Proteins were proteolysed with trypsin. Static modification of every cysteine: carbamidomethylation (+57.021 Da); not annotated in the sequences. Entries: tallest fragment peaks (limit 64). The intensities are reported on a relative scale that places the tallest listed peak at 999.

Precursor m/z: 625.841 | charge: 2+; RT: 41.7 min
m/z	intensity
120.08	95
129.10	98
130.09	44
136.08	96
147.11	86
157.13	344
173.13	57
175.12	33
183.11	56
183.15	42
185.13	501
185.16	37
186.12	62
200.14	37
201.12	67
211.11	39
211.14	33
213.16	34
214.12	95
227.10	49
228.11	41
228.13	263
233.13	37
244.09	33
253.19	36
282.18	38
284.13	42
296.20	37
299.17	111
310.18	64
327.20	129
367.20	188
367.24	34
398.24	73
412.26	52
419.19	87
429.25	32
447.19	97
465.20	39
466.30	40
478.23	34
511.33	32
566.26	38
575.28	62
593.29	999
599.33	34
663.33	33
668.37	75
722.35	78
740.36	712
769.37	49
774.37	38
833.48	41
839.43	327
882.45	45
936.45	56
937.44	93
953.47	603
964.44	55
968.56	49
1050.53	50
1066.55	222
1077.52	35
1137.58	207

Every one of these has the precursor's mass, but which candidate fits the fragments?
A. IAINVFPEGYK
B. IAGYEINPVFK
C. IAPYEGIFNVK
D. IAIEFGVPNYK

A fits best. Matched b and y ions stand at 12 for A, 4 for B, 5 for C and 6 for D.

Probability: 99%
Marked peaks:
ion	m/z
y5	593.29
y6	740.36
y8	953.47
b2	185.13
a2	157.13
y7	839.43
internal-IN	228.13
y9	1066.55
y10	1137.58
y3	367.20
internal-INV	327.20
internal-AIN	299.17
y1-H2O	129.10
internal-PEGY	447.19
imm. Y	136.08
internal-NV	214.12
imm. F	120.08
y1	147.11
y6-H2O	722.35
internal-AINV	398.24
y2	310.18
y5-H2O	575.28
internal-NV-CO	186.12
y8-NH3	936.45
b4	412.26
internal-PE	227.10
y1-NH3	130.09
internal-PEG	284.13
internal-IN-CO	200.14
y4-H2O	478.23
b5	511.33